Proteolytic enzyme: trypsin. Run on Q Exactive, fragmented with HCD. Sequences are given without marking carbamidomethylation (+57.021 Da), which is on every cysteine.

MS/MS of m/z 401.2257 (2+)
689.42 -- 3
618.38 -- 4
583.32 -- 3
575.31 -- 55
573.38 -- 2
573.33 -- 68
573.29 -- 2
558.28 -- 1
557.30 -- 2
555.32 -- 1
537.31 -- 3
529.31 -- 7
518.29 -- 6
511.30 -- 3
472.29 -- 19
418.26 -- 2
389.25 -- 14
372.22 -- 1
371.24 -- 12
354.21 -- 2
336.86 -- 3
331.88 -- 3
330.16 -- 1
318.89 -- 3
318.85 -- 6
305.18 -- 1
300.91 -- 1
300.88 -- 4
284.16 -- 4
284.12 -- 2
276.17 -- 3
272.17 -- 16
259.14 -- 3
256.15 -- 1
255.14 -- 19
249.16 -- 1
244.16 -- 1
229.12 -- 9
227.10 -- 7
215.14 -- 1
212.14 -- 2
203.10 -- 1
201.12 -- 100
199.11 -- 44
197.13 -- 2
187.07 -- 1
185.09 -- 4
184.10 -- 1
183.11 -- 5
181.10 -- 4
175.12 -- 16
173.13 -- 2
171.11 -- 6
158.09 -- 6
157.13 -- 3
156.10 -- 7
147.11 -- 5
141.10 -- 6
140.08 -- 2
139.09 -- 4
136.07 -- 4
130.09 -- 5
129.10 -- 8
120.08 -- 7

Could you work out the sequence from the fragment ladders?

From precursor m/z 401.2257 and charge 2+, the neutral mass comes to 800.437 Da.

The y ions, taken from the C-terminus, build up from water plus a proton (19.018):
y1 175.12: +156.10 = R
y2 272.17: +97.05 = P
y3 371.24: +99.07 = V
y4 472.29: +101.05 = T
y5 573.33: +101.04 = T
What is left from the last y ion to MH+: 228.11 = a mass that would fit D + L/I, or E + V

The b series goes from the N-terminus, and its starting value is a proton (1.007):
b2 229.12: +228.11 = a mass that would fit D + L/I, or E + V, or M + P
b3 330.16: +101.04 = T

The steps fix <228.11>TTVPR, where a mass stands for residues that they leave open.

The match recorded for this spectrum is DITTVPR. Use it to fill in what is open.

228.11 = DI (calculated 228.111)
Whole peptide: calculated 800.439 Da, measured 800.437.

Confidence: almost certain, 98%
Labelled peaks:
a2+	201.12
y5+	573.33
y4+	472.29
y2-NH3+	255.14
y2+	272.17
y1+	175.12
y3+	371.24
b2+	229.12
y1-NH3+	158.09
internal TT-H2O	185.09
internal VP	197.13
y3-NH3+	354.21
y5-H2O+	555.32
internal TT	203.10
b3+	330.16
internal IT	215.14